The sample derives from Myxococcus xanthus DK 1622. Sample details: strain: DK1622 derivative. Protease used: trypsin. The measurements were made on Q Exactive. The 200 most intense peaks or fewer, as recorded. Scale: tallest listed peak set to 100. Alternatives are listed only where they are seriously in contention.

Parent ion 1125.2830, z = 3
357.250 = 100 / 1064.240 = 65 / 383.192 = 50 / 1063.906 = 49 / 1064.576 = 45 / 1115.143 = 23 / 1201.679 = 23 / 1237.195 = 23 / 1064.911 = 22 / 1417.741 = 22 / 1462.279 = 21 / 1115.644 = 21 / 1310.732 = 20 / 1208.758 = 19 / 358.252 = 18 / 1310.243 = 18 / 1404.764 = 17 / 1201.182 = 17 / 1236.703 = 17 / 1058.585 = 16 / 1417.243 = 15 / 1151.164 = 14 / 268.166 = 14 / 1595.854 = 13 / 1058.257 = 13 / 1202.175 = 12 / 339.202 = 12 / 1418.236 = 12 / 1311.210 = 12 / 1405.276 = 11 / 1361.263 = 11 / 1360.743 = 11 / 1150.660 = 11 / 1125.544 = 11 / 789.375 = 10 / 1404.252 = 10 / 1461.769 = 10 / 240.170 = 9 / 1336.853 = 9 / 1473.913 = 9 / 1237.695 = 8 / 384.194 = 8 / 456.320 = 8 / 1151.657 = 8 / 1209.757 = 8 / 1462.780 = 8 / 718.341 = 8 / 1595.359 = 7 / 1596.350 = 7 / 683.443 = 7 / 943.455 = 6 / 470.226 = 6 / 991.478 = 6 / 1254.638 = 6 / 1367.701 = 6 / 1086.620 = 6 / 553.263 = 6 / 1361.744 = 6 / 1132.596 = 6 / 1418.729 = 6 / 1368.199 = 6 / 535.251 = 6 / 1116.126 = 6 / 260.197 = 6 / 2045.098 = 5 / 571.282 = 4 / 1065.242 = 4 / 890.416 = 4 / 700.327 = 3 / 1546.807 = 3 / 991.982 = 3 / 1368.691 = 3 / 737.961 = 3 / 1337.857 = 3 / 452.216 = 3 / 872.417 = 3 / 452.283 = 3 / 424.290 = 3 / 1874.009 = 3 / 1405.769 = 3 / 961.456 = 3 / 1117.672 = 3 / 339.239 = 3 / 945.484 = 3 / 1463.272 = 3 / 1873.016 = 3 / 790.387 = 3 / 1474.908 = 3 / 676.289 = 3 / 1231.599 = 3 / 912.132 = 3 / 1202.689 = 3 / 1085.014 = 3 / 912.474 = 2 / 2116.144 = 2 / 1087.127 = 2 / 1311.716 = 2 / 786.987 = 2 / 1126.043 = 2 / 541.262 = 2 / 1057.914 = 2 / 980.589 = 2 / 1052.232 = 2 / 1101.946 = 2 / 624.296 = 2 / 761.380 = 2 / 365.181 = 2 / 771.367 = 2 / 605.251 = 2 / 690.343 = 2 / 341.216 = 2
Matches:
1. ALPGIDSTFATAGGGVQEEVHKGELLINLVPLK [0.99]
PTMs: none | Calculated mass: 3372.8293 Da | Precursor error: -0.6 ppm | Intensity explained: 71% | Bonds covered: 20 of 32 | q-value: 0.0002 | Species: Myxococcus xanthus | Neutral mass: 3372.827 Da | Stretches of unproven order: A1-L2, G14-E19, G23-I27, N28-L29, L32-K33
Fragment matches: 260.197: y2 +LK, 357.250: y3 +P, 456.320: y4 +V, 683.443: y6 +NL, 1208.758: y11, 1336.853: y12 +K, 1473.913: y13 +H, 786.987: y14²⁺ +V, 1086.620: y20²⁺, 1115.143: y21²⁺ +G, 1150.660: y22²⁺ +A, 1201.182: y23²⁺ +T, 1236.703: y24²⁺ +A, 1310.243: y25²⁺ +F, 1360.743: y26²⁺ +T, 1404.252: y27²⁺ +S, 1461.769: y28²⁺ +D, 1546.807: y30²⁺ +GI, 1595.359: y31²⁺ +P, 1063.906: y31³⁺, 339.202: b4, 452.283: b5 +I, 339.239: y3-H2O, 424.290: a5, 268.166: internal-LPG, 341.216: internal-LIN, 383.192: internal-PGID, 470.226: internal-PGIDS, 358.252: y3 isotope, 384.194: internal-PGID isotope, 1064.240: y31³⁺ isotope, 1064.576: y31³⁺ 2nd isotope, 1064.911: y31³⁺ 3rd isotope, 1087.127: y20²⁺ isotope, 1115.644: y21²⁺ isotope, 1151.164: y22²⁺ isotope, 1151.657: y22²⁺ 2nd isotope, 1201.679: y23²⁺ isotope, 1202.175: y23²⁺ 2nd isotope, 1209.757: y11 isotope, 1237.195: y24²⁺ isotope, 1237.695: y24²⁺ 2nd isotope, 1337.857: y12 isotope, 1404.764: y27²⁺ isotope, 1405.276: y27²⁺ 2nd isotope, 1405.769: y27²⁺ 3rd isotope, 1462.279: y28²⁺ isotope, 1462.780: y28²⁺ 2nd isotope, 1463.272: y28²⁺ 3rd isotope, 1474.908: y13 isotope, 1595.854: y31²⁺ isotope, 1596.350: y31²⁺ 2nd isotope